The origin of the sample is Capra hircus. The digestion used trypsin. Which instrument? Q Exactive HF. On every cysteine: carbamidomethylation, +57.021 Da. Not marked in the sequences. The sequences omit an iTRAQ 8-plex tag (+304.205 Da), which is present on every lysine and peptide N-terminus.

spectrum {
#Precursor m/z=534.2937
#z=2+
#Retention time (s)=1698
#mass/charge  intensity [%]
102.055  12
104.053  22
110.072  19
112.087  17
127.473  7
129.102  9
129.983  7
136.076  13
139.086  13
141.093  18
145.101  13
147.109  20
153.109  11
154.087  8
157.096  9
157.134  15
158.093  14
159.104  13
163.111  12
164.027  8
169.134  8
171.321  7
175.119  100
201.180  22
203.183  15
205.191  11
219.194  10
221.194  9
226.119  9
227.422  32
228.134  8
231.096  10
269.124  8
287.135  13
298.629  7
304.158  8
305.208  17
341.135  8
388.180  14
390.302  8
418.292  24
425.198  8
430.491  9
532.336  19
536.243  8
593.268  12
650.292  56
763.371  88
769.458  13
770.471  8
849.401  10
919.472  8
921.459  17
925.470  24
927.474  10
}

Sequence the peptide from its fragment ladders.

The precursor m/z of 534.2937 at charge 2+ translates to a neutral mass of 1066.573 Da.

Take water plus a proton (19.018) as the start and read the y series from the C-terminus:
y1 175.119: +156.101 = R
y2 304.158: +129.039 = E
y4 536.243: +232.085 = tentatively M + T, order unknown
y5 593.268: +57.025 = G
y6 650.292: +57.024 = G
Interval from the last y ion to the full peptide (MH+): 417.29 = L/I with the terminal +304.21

With a proton (1.007) as the starting point, the b ladder from the N-terminus reads:
b1 418.292: +417.285 = L/I with the terminal +304.21
b? 532.336: +114.044 = possibly N, or G + G

So far the sequence reads LGG(232.085 Da)ER, with masses in place of the unread parts. L is written for L/I.

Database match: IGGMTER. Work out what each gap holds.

232.085 = MT (calculated 232.088)
The peptide's calculated mass is 1066.575 Da.

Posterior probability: 0.95
What each peak is:
102.055,immonium E
104.053,immonium M
112.087,immonium R-NH3
158.093,y1-NH3
175.119,y1
287.135,y2-NH3
304.158,y2
305.208,whole tag
388.180,y3-NH3
390.302,a1
418.292,b1
532.336,b3
536.243,y4
593.268,y5
650.292,y6